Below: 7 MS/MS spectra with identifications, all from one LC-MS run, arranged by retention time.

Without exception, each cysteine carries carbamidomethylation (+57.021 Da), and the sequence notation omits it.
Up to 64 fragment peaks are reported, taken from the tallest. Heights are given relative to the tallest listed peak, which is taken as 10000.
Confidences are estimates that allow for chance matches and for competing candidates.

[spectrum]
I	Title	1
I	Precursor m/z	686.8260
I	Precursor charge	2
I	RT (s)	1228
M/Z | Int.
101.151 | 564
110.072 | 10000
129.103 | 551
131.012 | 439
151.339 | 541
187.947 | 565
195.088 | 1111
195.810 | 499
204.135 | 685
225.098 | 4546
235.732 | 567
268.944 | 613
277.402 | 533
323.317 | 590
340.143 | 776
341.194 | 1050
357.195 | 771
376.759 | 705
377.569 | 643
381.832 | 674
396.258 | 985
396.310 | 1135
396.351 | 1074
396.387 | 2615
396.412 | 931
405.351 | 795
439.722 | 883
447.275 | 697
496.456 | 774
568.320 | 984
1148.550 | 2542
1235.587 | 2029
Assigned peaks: 110.072 is imm(H) | 225.098 is b2 | 1148.550 is y11 | 1235.587 is y12 | 195.088 is internal HG | 341.194 is y3 | 568.320 is y6 | 204.135 is y2 | 129.103 is y1-H2O
Proposed peptide: HSYSCGIAGVHGK
Match confidence: probable
Mods: only the fixed ones
Elemental formula: C58H89N19O18S
Calculated mass: 1371.6354 Da
Precursor mass error: +1.5 ppm
Share of listed intensity explained: 56%
Measured neutral mass: 1371.637 Da
Residues the ladder does not order: Y3-I7, A8-V10, G12-K13

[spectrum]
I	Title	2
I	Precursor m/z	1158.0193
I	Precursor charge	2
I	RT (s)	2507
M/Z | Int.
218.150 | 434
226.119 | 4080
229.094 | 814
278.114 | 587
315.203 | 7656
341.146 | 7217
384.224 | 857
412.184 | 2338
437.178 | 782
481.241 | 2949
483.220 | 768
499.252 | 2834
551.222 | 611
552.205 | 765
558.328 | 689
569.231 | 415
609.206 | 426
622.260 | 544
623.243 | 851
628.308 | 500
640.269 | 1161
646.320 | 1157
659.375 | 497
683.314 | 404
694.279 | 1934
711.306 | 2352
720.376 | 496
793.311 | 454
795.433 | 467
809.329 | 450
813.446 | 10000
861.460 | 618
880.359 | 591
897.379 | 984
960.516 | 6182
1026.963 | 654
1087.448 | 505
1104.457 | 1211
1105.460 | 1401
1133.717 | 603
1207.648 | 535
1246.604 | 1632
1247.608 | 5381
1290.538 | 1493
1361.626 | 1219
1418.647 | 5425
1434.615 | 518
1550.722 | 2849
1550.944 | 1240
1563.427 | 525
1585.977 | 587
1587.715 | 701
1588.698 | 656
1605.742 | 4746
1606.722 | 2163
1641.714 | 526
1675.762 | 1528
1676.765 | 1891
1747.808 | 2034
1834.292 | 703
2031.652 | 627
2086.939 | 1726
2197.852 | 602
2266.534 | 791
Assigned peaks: 813.446 is y8 | 315.203 is y3 | 341.146 is internal PQD | 960.516 is y9 | 1418.647 is y14 | 226.119 is internal PQ | 499.252 is internal PGTKD | 711.306 is b8 | 412.184 is internal PQDA | 694.279 is b8-NH3 | 1676.765 is y16 iso1 | 2086.939 is y20 | 1246.604 is y12 | 1675.762 is y16 | 1361.626 is y13 | 640.269 is b7 | 897.379 is b9 | 384.224 is internal PGTK | 623.243 is b7-NH3 | 229.094 is b3 | 437.178 is b5-NH3 | 483.220 is internal PQDAA | 552.205 is b6-NH3 | 1587.715 is y15-NH3 | 558.328 is y5 | 551.222 is b6-H2O | 880.359 is b9-NH3 | 622.260 is b7-H2O | 659.375 is y6 | 795.433 is y8-H2O | 218.150 is y2 | 569.231 is b6 | 683.314 is a8
Proposed peptide: GGNPQDAAWGDGNDFPGTKDPAK
Match confidence: confident
Mods: none
Elemental formula: C99H143N29O36
Calculated mass: 2314.0251 Da
Precursor mass error: -0.4 ppm
Share of listed intensity explained: 65%
Measured neutral mass: 2314.024 Da
Residues the ladder does not order: G1-N3, P4-D6, G12-D14, P16-G17, K19-D20, A22-K23

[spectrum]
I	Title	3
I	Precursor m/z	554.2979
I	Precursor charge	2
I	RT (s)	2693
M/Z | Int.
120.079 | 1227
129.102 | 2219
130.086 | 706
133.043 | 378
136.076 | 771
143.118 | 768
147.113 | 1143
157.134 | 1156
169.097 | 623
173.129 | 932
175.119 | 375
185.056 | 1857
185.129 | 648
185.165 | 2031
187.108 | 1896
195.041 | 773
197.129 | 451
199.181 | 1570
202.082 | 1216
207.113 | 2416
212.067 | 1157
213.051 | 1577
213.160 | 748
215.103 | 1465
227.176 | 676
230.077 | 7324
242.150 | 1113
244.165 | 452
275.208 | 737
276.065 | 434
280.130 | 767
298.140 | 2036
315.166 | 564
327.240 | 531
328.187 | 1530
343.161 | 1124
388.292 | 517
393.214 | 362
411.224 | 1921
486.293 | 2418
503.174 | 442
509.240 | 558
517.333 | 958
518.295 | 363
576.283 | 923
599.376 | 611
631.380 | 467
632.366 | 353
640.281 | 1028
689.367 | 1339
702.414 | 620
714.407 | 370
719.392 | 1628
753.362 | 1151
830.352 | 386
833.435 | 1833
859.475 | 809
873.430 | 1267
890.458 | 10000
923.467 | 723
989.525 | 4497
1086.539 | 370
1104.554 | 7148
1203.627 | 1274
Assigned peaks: 129.102 is y1-H2O | 187.108 is y2-NH3 | 689.367 is y7-CH4SO | 157.134 is a2 | 753.362 is y7 | 147.113 is y1 | 242.150 is b3 | 640.281 is y6 | 576.283 is y6-CH4SO | 859.475 is y9-CH4SO | 923.467 is y9 | 130.086 is y1-NH3 | 185.129 is b2 | 509.240 is y5
Proposed peptide: ALGIIMTGM[+15.9949]GK
Match confidence: probable
Mods: oxidation on M9
Elemental formula: C47H86N12O14S2
Calculated mass: 1106.5828 Da
Precursor mass error: -1.4 ppm
Share of listed intensity explained: 17%
Measured neutral mass: 1106.581 Da
Residues the ladder does not order: A1-L2, T7-G10
Probably mixed in: DNIIVDVGNSDEIKK/3 at m/z 553.63, with 230.077 is b2 | 275.208 is y2 | 343.161 is b3 | 388.292 is y3 | 517.333 is y4 | 632.366 is y5 | 719.392 is y6 | 833.435 is y7 | 890.458 is y8 | 989.525 is y9 | 1104.554 is y10 | 1203.627 is y11

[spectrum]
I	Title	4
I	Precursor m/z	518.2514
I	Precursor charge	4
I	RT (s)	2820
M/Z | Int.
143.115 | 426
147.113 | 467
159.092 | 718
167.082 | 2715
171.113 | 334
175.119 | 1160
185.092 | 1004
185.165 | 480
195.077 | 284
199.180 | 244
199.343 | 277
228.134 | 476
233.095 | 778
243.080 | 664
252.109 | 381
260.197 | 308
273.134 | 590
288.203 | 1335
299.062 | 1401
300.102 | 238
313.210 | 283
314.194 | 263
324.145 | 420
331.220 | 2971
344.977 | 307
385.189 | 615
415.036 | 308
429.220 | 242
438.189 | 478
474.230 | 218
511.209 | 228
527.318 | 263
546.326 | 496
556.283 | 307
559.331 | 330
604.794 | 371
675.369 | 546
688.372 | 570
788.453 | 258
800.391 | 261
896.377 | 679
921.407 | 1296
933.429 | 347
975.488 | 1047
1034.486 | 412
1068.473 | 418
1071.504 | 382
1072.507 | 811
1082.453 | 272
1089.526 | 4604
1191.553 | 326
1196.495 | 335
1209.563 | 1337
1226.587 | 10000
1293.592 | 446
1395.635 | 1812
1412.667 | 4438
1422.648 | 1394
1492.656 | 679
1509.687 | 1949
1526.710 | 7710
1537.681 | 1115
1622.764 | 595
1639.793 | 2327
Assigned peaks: 1226.587 is y10 | 1526.710 is y12 | 1089.526 is y9 | 1412.667 is y11 | 331.220 is y2 | 1639.793 is y13 | 1509.687 is y12-NH3 | 1395.635 is y11-NH3 | 1209.563 is y10-NH3 | 175.119 is y1 | 975.488 is y8 | 1072.507 is y9-NH3 | 233.095 is a2 | 159.092 is imm(W) | 243.080 is b2-H2O | 1622.764 is y13-NH3 | 688.372 is y5 | 438.189 is internal NWH | 228.134 is internal IN | 324.145 is internal WH | 252.109 is internal HN | 604.794 is y10-H2O(2+) | 171.113 is internal GL | 559.331 is y4 | 313.210 is y2-H2O | 314.194 is y2-NH3 | 800.391 is y6-NH3 | 429.220 is y3-NH3 | 300.102 is b3-H2O
Proposed peptide: EMGLINWHNSAEEIDRR
Match confidence: confident
Mods: none
Elemental formula: C87H136N28O29S
Calculated mass: 2068.9749 Da
Precursor mass error: +0.8 ppm
Share of listed intensity explained: 69%
Measured neutral mass: 2068.976 Da
Residues the ladder does not order: E1-L4, S10-E12, I14-D15

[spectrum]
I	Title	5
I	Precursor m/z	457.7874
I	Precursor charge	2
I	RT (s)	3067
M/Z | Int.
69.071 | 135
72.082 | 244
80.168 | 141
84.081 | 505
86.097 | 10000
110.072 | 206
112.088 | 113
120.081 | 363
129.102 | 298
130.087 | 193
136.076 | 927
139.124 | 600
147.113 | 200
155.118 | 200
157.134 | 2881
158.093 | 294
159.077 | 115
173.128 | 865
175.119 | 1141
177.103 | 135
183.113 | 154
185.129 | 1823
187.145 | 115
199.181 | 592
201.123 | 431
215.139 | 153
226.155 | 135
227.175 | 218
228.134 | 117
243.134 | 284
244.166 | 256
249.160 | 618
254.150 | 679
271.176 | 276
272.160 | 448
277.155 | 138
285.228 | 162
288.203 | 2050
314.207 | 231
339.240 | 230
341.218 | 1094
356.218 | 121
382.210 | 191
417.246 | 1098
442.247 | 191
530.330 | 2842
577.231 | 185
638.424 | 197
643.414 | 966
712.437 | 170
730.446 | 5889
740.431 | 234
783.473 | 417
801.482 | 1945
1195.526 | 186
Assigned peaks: 86.097 is imm(L/I) | 730.446 is y6 | 157.134 is a2 | 530.330 is y4 | 288.203 is y2 | 801.482 is y7 | 185.129 is b2 | 175.119 is y1 | 417.246 is y3 | 643.414 is y5 | 173.128 is internal SL-CO | 254.150 is b3-H2O | 199.181 is internal LI-CO | 272.160 is b3 | 201.123 is internal SL | 783.473 is y7-H2O | 158.093 is y1-NH3 | 243.134 is internal IE | 271.176 is y2-NH3 | 244.166 is a3 | 314.207 is internal SLI | 227.175 is internal LI | 712.437 is y6-H2O | 183.113 is internal SL-H2O | 215.139 is internal IE-CO | 356.218 is internal LIE | 159.077 is internal AS | 112.088 is imm(R-NH3)
Proposed peptide: LASLIELR
Match confidence: confident
Mods: none
Elemental formula: C41H75N11O12
Calculated mass: 913.5597 Da
Precursor mass error: +0.6 ppm
Share of listed intensity explained: 82%
Measured neutral mass: 913.560 Da
Residues the ladder does not order: none

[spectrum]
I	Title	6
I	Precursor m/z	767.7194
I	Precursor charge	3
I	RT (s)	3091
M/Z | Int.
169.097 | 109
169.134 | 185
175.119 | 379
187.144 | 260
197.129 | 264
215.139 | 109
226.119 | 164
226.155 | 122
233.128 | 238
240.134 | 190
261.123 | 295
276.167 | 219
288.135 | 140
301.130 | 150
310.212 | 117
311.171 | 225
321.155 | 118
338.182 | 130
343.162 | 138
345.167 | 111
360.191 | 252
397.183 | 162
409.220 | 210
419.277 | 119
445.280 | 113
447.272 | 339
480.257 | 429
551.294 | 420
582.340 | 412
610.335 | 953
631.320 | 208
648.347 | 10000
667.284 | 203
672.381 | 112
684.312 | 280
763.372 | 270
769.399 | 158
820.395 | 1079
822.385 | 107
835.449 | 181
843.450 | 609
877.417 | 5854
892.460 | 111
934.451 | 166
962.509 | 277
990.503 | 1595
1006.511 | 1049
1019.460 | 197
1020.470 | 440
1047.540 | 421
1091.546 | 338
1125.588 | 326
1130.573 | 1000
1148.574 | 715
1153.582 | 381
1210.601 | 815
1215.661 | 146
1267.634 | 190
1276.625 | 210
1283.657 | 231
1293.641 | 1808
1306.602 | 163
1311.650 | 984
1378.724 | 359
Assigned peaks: 648.347 is y6 | 877.417 is y9 | 1293.641 is b12-H2O | 990.503 is y10 | 820.395 is y8 | 1006.511 is b9 | 1311.650 is b12 | 610.335 is b5 | 1210.601 is b11 | 1148.574 is y12 | 480.257 is y4 | 551.294 is y5 | 582.340 is a5 | 1153.582 is b10 | 175.119 is y1 | 447.272 is internal PVIH | 1091.546 is y11 | 1125.588 is a10 | 261.123 is b2 | 763.372 is y7 | 197.129 is internal PV | 187.144 is internal TI-CO | 360.191 is b3 | 233.128 is a2 | 1283.657 is a12 | 311.171 is internal PAAA | 409.220 is y3 | 631.320 is y6-NH3 | 240.134 is internal PAA | 169.134 is internal PV-CO | 835.449 is b7 | 226.119 is internal PQ | 397.183 is internal PQGN | 343.162 is internal IGGD | 338.182 is y2 | 321.155 is y2-NH3 | 310.212 is internal PVI | 672.381 is internal PVIHPQ | 892.460 is b8 | 215.139 is internal TI | 169.097 is internal PA
Proposed peptide: YPVIHPQGNFGTIGGDPAAAYR
Match confidence: confident
Mods: none
Elemental formula: C105H153N29O30
Calculated mass: 2300.1338 Da
Precursor mass error: +1.1 ppm
Share of listed intensity explained: 84%
Measured neutral mass: 2300.136 Da
Residues the ladder does not order: Y1-P2, I4-H5, P6-Q7

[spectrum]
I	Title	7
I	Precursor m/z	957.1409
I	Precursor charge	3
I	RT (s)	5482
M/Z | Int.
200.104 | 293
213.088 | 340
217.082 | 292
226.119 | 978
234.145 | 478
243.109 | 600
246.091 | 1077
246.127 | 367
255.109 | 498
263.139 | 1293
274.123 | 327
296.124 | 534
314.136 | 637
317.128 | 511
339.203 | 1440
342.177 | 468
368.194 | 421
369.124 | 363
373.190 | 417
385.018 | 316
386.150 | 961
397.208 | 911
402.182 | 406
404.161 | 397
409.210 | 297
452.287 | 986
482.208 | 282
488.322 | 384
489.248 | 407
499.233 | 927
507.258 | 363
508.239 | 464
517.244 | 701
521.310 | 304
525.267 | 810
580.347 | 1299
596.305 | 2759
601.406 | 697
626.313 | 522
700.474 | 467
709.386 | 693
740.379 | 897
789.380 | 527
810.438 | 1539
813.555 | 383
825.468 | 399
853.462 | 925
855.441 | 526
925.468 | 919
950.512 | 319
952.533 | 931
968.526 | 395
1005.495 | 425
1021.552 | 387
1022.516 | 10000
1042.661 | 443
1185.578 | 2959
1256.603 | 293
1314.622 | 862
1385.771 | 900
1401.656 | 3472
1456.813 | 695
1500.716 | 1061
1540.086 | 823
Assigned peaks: 1022.516 is y9 | 1401.656 is y12 | 1185.578 is y10 | 596.305 is y5 | 810.438 is y7 | 339.203 is internal LPQ | 580.347 is internal PQLLQ | 263.139 is y4(2+) | 246.091 is b2 | 1500.716 is y13 | 452.287 is internal LPQL | 226.119 is internal PQ | 386.150 is b4-H2O | 499.233 is b5-H2O | 925.468 is y8 | 397.208 is y3 | 740.379 is internal PQLLQC | 1314.622 is y11 | 525.267 is y4 | 517.244 is b5 | 709.386 is y6 | 314.136 is internal PDT | 296.124 is internal PDT-H2O | 855.441 is b8 | 626.313 is internal PDTIAQ | 317.128 is b3 | 234.145 is y2 | 508.239 is y4-NH3 | 1005.495 is y9-NH3 | 373.190 is internal CIV | 489.248 is a5 | 402.182 is internal LQC | 404.161 is b4 | 968.526 is b9 | 246.127 is internal CI-CO | 507.258 is y4-H2O | 213.088 is internal PD | 274.123 is internal CI | 950.512 is b9-H2O | 200.104 is internal AQ | 1256.603 is b11 | 217.082 is internal SE
Proposed peptide: MNASLPQLLQCIVSEYPDTIAQYSK
Match confidence: confident
Mods: only the fixed ones
Elemental formula: C126H201N31O41S2
Calculated mass: 2868.4038 Da
Precursor mass error: -1.0 ppm
Share of listed intensity explained: 80%
Measured neutral mass: 2868.401 Da
Residues the ladder does not order: M1-N2, P6-L8, Q10-C11, S24-K25

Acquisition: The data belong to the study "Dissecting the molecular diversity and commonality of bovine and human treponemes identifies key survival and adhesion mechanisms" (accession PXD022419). Conditions of this sample: organism: Treponema phagedenis; material: cell pellet. Digested with trypsin. Acquisition instrument: Q Exactive.